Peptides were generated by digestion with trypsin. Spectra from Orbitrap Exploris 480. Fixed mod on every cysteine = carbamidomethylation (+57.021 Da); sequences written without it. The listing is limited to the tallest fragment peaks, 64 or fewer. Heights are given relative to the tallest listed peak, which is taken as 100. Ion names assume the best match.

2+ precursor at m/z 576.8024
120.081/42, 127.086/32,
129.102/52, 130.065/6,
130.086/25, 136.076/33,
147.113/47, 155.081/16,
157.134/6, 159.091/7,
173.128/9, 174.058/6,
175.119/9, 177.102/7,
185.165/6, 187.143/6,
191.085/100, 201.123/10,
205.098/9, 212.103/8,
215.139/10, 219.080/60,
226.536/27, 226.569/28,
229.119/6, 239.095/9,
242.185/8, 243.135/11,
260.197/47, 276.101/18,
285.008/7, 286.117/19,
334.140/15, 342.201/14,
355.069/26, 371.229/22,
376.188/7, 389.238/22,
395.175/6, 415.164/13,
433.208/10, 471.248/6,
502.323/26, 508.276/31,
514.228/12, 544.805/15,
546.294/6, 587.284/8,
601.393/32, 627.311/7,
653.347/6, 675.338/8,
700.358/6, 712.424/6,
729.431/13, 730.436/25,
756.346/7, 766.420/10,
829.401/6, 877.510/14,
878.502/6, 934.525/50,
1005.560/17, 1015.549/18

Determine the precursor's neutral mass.
Using (m/z − 1.00728) × 2, the mass is 1151.590 Da.

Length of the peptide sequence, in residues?
A total of 10 residues.

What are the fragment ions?
| m/z | ion |
|---|---|
| 191.085 | a2 |
| 219.080 | b2 |
| 129.102 | y1-H2O |
| 934.525 | y8 |
| 147.113 | y1 |
| 260.197 | y2 |
| 120.081 | imm(F) |
| 601.393 | y5 |
| 502.323 | y4 |
| 130.086 | y1-NH3 |
| 730.436 | y6 |
| 389.238 | y3 |
| 371.229 | y3-H2O |
| 276.101 | b3 |
| 1005.560 | y9 |
| 155.081 | b2-CH4SO |
| 334.140 | int(GFE) |
| 544.805 | precursor-CH4SO^2 |
| 342.201 | int(EVI) |
| 877.510 | y7 |
| 243.135 | int(IE) |
| 201.123 | int(EV-CO) |
| 215.139 | int(IE-CO) |
| 433.208 | int(GFEV) |
| 205.098 | int(GF) |
| 242.185 | y2-H2O |
| 587.284 | b6-CH4SO |
| 212.103 | b3-CH4SO |
| 177.102 | int(GF-CO) |
| 376.188 | int(FEV) |
| 471.248 | int(EVIE) |
| 712.424 | y6-H2O |
| 229.119 | int(EV) |

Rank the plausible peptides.
M[+15.9949]AGFEVIELK
Estimated confidence: firm, 99%

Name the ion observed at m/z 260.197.
The ion y2 accounts for m/z 260.197: the last 2 residues (LK), charge 1+.

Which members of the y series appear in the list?
y1, y2, y3, y4, y5, y6, y7, y8 and y9.